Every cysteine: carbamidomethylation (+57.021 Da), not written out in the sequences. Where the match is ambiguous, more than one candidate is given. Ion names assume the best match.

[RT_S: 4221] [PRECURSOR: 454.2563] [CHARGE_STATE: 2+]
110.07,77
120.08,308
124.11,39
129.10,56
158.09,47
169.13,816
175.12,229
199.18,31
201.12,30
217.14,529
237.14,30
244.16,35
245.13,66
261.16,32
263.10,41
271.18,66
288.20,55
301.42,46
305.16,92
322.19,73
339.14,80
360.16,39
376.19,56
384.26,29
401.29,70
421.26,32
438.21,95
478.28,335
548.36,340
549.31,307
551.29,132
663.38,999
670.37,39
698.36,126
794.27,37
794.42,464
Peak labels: [(175.12, "y1"), (288.20, "y2"), (401.29, "y3"), (548.36, "y4"), (663.38, "y5"), (794.42, "y6"), (245.13, "b2"), (360.16, "b3"), (158.09, "y1-NH3"), (271.18, "y2-NH3"), (384.26, "y3-NH3"), (217.14, "a2"), (261.16, "int FL"), (263.10, "int DF"), (376.19, "int DFL"), (120.08, "Imm-F")]
Match: LMDFLLR - firm
Precursor mass error: -1.8 ppm
Intensity explained: 57%
Bonds covered: 6 of 6
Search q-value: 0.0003
Organism: Danio rerio
Stretches of unproven order: none

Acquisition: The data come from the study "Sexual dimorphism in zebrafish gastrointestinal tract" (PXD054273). This one is from Danio rerio. The proteins were cleaved with trypsin. Peptides were fragmented with HCD and the spectra were recorded on Q Exactive HF.